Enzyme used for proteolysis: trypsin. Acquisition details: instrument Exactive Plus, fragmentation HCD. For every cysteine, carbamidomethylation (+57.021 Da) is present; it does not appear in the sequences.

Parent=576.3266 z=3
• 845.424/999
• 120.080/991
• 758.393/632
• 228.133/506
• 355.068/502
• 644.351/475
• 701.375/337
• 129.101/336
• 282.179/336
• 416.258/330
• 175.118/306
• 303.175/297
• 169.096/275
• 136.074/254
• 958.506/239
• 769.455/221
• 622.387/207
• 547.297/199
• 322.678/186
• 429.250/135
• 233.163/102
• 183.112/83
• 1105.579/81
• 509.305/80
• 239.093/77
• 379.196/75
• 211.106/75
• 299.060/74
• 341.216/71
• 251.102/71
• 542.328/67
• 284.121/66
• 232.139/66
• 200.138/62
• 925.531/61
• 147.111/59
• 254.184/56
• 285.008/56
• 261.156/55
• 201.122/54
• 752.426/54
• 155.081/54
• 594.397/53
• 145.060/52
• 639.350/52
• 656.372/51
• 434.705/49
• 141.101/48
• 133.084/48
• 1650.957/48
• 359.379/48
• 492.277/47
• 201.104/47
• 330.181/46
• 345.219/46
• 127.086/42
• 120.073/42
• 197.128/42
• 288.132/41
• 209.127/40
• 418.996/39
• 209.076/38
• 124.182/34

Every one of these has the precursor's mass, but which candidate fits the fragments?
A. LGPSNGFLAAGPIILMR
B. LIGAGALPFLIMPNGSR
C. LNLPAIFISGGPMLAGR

C
Matched b and y ion counts: 1 for A, 1 for B and 17 for C.

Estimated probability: 0.99
Fragment ions:
- 120.08: immonium F
- 127.09: internal GP-CO
- 141.10: internal PA-CO
- 145.06: internal SG
- 155.08: internal GP
- 169.10: internal PA
- 175.12: y1
- 183.11: internal IS-H2O
- 200.14: a2
- 201.12: internal IS
- 211.11: b2-NH3
- 228.13: b2
- 232.14: y2
- 233.16: internal IF-CO
- 261.16: internal IF
- 282.18: internal LPA
- 303.18: y3
- 322.68: y6++
- 341.22: b3
- 416.26: y4
- 429.25: internal PAIF
- 492.28: b5-NH3
- 509.31: b5
- 542.33: internal PAIFI
- 547.30: y5
- 594.40: a6
- 622.39: b6
- 644.35: y6
- 701.38: y7
- 752.43: b7-NH3
- 758.39: y8
- 769.46: b7
- 845.42: y9
- 958.51: y10
- 1105.58: y11